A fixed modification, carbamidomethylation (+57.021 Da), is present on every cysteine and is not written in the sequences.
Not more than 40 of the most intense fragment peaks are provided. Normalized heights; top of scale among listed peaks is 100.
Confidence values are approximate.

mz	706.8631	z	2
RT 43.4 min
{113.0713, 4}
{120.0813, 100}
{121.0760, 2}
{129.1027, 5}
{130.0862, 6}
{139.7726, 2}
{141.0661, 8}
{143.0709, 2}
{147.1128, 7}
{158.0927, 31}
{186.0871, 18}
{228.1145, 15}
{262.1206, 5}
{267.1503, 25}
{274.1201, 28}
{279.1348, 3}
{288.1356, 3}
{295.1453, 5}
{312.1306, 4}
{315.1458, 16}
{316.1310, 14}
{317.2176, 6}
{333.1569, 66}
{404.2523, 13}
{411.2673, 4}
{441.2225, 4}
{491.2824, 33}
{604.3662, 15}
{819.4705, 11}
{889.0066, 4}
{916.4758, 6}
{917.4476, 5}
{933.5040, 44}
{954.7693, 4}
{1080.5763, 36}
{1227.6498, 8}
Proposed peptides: {"NAFFNNTISSAVK": "99%"}
Modifications: none
Calculated mass: 1411.7096 Da
Mass error: +1.5 ppm
Protein: RWD domain-containing protein 4 (RWDD4, Q6NW29)
Neutral mass: 1411.712 Da
Order not shown by the fragments: N1-A2, N6-T7, A11-V12
Identified fragments:
{113.0713, 4} ?
{120.0813, 100} F immonium
{121.0760, 2} ?
{129.1027, 5} y1-18
{130.0862, 6} y1-17
{139.7726, 2} ?
{141.0661, 8} ?
{143.0709, 2} ?
{147.1128, 7} y1
{158.0927, 31} a2
{186.0871, 18} b2
{228.1145, 15} ?
{262.1206, 5} internal-FN
{267.1503, 25} internal-FF-28
{274.1201, 28} ?
{279.1348, 3} ?
{288.1356, 3} ?
{295.1453, 5} internal-FF
{312.1306, 4} ?
{315.1458, 16} b3-18
{316.1310, 14} b3-17
{317.2176, 6} y3
{333.1569, 66} b3
{404.2523, 13} y4
{411.2673, 4} ?
{441.2225, 4} ?
{491.2824, 33} y5
{604.3662, 15} y6
{819.4705, 11} y8
{889.0066, 4} ?
{916.4758, 6} y9-17
{917.4476, 5} ?
{933.5040, 44} y9
{954.7693, 4} ?
{1080.5763, 36} y10
{1227.6498, 8} y11

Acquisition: In terms of species, the sample is from Homo sapiens. Fragmentation used: HCD.